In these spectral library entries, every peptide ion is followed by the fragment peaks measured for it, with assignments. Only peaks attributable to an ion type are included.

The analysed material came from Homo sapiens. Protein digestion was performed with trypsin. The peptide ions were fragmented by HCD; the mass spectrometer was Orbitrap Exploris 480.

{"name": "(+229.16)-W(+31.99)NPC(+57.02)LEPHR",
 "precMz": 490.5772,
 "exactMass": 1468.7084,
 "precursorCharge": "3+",
 "peaks": [[110.071,17,"H immonium"],[175.119,52,"y1"],[230.170,100,"intact tag"],[392.204,22,"y3-NH3"],[409.230,99,"y3"],[448.239,64,"b1"],[520.262,17,"y4-H2O"],[538.273,33,"y4"],[544.270,24,"b2-H2O"],[545.257,31,"b2-NH3"],[562.282,99,"b2"],[651.356,55,"y5"],[659.334,33,"b3"],[811.385,34,"y6"],[819.365,16,"b4"]]}
Probability correct: 90%

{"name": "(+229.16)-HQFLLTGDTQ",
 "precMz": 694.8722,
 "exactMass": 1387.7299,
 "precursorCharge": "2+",
 "peaks": [[110.071,31,"H immonium"],[120.081,14,"F immonium"],[147.077,41,"y1"],[217.082,8,"int. DT"],[230.170,100,"intact tag"],[231.097,8,"y2-NH3"],[248.122,9,"y2"],[274.103,9,"int. TGD"],[367.229,21,"b1"],[495.290,32,"b2"],[614.366,10,"a3"],[642.353,44,"b3"],[755.441,29,"b4"],[868.524,10,"b5"]]}
Probability correct: 99%